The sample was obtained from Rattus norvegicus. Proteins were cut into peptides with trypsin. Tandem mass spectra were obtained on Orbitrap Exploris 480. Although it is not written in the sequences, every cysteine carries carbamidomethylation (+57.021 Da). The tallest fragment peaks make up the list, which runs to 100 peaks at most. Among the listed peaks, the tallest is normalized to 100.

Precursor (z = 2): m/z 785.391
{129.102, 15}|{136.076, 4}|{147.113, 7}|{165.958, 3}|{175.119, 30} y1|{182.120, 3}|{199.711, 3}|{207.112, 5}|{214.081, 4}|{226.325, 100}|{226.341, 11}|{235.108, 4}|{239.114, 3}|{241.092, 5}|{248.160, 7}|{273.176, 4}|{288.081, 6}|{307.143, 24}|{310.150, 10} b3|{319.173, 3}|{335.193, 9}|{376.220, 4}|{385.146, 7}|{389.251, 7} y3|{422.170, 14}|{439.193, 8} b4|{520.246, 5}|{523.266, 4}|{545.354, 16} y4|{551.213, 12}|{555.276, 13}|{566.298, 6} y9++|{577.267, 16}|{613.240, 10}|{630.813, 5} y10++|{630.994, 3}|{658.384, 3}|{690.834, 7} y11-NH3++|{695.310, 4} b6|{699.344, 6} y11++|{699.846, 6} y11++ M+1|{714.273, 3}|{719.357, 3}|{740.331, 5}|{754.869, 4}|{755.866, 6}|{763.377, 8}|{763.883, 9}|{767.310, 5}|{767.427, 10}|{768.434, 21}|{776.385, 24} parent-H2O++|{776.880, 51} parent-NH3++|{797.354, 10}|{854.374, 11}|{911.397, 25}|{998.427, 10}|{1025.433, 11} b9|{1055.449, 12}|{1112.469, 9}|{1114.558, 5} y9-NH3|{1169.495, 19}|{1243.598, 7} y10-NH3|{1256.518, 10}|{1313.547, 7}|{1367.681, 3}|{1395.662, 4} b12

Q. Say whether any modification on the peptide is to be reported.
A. No, none.

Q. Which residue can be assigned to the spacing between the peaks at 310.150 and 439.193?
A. The residue mass of glutamate (E) is 129.043, which matches the gap of 129.043.

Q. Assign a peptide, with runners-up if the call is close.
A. ATHEQQQSDRLTR
Confidence: confident, 99%

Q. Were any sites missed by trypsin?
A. 1, after R10.

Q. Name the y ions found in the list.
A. y1, y3, y4, y9, y10 and y11.